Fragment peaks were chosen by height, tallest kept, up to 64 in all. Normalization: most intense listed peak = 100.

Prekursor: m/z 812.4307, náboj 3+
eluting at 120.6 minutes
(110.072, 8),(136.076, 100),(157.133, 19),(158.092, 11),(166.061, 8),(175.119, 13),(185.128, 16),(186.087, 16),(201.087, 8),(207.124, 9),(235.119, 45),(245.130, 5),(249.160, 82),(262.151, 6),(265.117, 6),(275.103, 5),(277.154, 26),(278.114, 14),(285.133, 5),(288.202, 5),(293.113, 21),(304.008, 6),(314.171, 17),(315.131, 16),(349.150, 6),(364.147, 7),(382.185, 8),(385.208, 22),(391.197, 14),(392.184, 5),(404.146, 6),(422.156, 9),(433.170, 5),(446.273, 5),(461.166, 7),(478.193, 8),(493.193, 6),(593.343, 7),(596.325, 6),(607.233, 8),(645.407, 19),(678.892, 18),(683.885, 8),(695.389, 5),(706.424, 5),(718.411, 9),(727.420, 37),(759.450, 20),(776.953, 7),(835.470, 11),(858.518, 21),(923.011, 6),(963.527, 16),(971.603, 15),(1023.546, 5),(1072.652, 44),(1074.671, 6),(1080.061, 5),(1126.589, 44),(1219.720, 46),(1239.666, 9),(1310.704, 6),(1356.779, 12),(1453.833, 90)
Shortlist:
#1 LYNAEYEVPHFTLVNPFLLR, near certain, 99%
Modifications: none
Chemical formula: C117H171N27O30
Matched intensity: 77%
Bond coverage: 14 of 19
Protein: Flagellar assembly factor FliW (fliW, A0ABN0BCH4)
Organism: Helicobacter cinaedi
Ion assignments:
mz,ion
175.119,y_1
288.202,y_2
645.407,y_5
759.450,y_6
858.518,y_7
971.603,y_8
1072.652,y_9
1219.720,y_10
1356.779,y_11
678.892,y_11^2+
1453.833,y_12
727.420,y_12^2+
776.953,y_13^2+
923.011,y_15^2+
1080.061,y_18^2+
277.154,b_2
391.197,b_3
158.092,y_1-NH3
718.411,y_12-H2O^2+
249.160,a_2
186.087,internal NA
201.087,internal AE
207.124,internal PH-CO
235.119,internal PH
245.130,internal PF
265.117,internal EY-CO
275.103,internal EY-H2O
278.114,internal YN
285.133,internal HF
293.113,internal EY
315.131,internal NAE
349.150,internal YNA
364.147,internal AEY
382.185,internal PHF
392.184,internal YEV
404.146,internal EYE-H2O
422.156,internal EYE
478.193,internal YNAE
493.193,internal AEYE
695.389,internal PHFTLV
110.072,imm(H)
136.076,imm(Y)

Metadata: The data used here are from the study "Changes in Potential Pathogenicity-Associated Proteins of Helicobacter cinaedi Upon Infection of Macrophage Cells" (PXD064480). Species: Helicobacter cinaedi CCUG 18818 = ATCC BAA-847. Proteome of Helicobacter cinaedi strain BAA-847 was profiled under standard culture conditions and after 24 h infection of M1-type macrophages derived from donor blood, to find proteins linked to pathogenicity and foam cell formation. Sample details: strain: ATCC BAA-847. Proteins were cut into peptides with trypsin. Instrument = Q Exactive HF.